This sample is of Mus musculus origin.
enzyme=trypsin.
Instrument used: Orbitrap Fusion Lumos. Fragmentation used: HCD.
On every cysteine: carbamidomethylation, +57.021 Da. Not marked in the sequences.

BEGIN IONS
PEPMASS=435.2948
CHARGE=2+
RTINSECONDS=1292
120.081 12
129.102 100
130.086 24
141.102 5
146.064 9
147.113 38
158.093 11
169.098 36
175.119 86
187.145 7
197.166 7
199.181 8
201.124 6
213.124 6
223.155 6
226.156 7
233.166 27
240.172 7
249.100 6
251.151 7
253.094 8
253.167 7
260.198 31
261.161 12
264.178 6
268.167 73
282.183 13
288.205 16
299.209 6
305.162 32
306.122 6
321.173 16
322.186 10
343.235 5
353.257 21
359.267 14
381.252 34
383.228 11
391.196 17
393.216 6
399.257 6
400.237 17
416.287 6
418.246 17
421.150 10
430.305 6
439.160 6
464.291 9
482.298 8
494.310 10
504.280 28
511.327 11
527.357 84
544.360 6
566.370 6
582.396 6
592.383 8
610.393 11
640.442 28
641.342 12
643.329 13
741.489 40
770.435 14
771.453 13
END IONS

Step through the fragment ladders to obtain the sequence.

Converting the precursor at m/z 435.2948 (2+) to neutral mass gives 868.575 Da.

y-ion ladder, read starting at the C-terminus, from H2O plus a proton (19.018):
y1 147.113: +128.095 = K
y2 260.198: +113.085 = L/I
y3 359.267: +99.069 = V
y4 430.305: +71.038 = A
y5 527.357: +97.052 = P
y6 640.442: +113.085 = L/I
y7 741.489: +101.047 = T
Mass difference, last y ion to MH+: 128.09 = K

b ions, from the N-terminus, starting at a proton (1.007):
b(n) 343.235: +342.228 = an unresolved gap
b(n) 511.327: +168.092 = a gap that may be A + P (this step gives no order)
b(n) 610.393: +99.066 = V
Remainder from the last b ion to MH+ minus water: 241.18 = a gap that may be K + L/I (this step gives no order)

Matched peptide: KTLPAVLK. Calculated mass: 868.575 Da. Caveat: nothing in these steps tells L from I.

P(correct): 99%
What each peak is:
129.102,y1-H2O
130.086,y1-NH3
147.113,y1
213.124,b2-NH3
260.198,y2
268.167,int(PAV)
282.183,int(LPA)
343.235,b3
359.267,y3
381.252,int(LPAV)
383.228,int(TLPA)
430.305,y4
511.327,b5
527.357,y5
582.396,a6
592.383,b6-H2O
610.393,b6
640.442,y6
741.489,y7